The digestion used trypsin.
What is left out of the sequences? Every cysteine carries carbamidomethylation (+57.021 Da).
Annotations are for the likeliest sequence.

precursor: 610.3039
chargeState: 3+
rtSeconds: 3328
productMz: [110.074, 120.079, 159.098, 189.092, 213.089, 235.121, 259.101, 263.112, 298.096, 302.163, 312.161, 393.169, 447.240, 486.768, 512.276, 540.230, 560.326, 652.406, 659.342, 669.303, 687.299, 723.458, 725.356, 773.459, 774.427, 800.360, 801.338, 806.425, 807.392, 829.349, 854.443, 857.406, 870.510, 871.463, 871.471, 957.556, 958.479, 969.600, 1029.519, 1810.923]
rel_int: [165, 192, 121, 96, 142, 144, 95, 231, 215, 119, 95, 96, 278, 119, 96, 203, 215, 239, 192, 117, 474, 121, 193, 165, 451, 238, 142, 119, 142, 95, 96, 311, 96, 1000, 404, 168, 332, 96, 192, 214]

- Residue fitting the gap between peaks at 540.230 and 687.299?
  Gap of 147.069 observed, consistent with residue mass 147.068 for phenylalanine (F).

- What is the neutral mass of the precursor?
  Mass (neutral) 1827.890 Da, computed as (m/z − 1.00728) × 3.

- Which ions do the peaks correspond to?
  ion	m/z
y3	447.24
y4	560.33
y6	774.43
y7	871.46
y8(2+)	486.77
y9	1029.52
b2	298.10
b4	540.23
b5	687.30
b6	800.36
b7	857.41
y7-NH3	854.44
b3-H2O	393.17
internal PD	213.09
internal PDV	312.16
imm(H)	110.07
imm(F)	120.08

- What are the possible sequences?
  HCLEFLGTPDVINWK
Conf.: 99%
Lower-ranked matches: none found

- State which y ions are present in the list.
  y3, y4, y6, y7, y8 and y9.